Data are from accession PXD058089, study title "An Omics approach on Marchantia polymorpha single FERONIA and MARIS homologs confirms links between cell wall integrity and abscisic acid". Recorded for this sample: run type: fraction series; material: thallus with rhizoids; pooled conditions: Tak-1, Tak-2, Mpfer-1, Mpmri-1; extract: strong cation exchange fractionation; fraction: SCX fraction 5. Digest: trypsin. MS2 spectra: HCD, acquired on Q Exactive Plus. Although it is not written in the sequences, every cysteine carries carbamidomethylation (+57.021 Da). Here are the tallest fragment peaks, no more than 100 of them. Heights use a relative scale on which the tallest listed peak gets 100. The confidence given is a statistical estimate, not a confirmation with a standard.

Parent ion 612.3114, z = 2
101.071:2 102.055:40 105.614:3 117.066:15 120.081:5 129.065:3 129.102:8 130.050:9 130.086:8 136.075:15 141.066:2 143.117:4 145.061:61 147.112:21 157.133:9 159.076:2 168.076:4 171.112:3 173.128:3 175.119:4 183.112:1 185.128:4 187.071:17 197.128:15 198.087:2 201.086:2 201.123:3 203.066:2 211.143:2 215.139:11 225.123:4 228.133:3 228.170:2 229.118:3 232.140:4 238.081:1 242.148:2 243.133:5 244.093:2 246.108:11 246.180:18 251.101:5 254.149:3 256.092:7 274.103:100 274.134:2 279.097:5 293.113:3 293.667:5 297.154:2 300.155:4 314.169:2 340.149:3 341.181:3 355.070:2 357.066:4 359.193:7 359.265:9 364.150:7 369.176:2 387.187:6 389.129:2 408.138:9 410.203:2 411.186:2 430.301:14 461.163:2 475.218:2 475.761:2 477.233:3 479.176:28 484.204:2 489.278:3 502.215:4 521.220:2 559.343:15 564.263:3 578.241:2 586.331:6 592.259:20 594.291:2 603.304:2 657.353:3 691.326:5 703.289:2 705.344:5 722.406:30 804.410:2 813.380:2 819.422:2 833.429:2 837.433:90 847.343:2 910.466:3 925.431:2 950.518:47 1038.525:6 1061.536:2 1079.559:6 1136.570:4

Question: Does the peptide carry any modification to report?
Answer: No modification to report.

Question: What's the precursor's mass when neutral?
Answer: Evaluating 2 × (m/z − 1.00728) gives 1222.608 Da.

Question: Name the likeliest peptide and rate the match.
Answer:
  SGEIDYEAIVK [99%]

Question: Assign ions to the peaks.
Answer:
102.055	Imm-E
117.066	a2
129.102	y1-H2O
130.086	y1-NH3
136.075	Imm-Y
145.061	b2
147.112	y1
157.133	internal-AI-CO
159.076	internal-GE-CO
185.128	internal-AI
187.071	internal-GE
201.086	internal-EA
201.123	internal-ID-CO
215.139	internal-EI-CO
225.123	internal-EI-H2O
228.170	y2-H2O
229.118	internal-ID
243.133	internal-EI
246.108	a3
246.180	y2
251.101	internal-DY-CO
256.092	b3-H2O
274.103	b3
279.097	internal-DY
293.113	internal-YE
300.155	internal-GEI
314.169	internal-EAI
359.193	a4
359.265	y3
364.150	internal-YEA
369.176	b4-H2O
387.187	b4
408.138	internal-DYE
430.301	y4
475.761	y8++
477.233	internal-YEAI
479.176	internal-DYEA
484.204	b5-H2O
502.215	b5
521.220	internal-EIDY
559.343	y5
603.304	prec-H2O++
722.406	y6
819.422	y7-H2O
837.433	y7
847.343	b8-H2O
950.518	y8
1079.559	y9
1136.570	y10

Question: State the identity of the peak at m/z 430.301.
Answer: m/z 430.301 is labelled y4, which refers to the last 4 residues (AIVK), charge 1+.

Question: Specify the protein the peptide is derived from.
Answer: AAA+ ATPase domain-containing protein (AXG93_2550s1050, A0A176VLC5), residues 377 to 387 (not unique: other genes encoding it, 1).

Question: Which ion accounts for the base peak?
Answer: You are looking at b3 at m/z 274.103, which corresponds to the first 3 residues (SGE), charge 1+.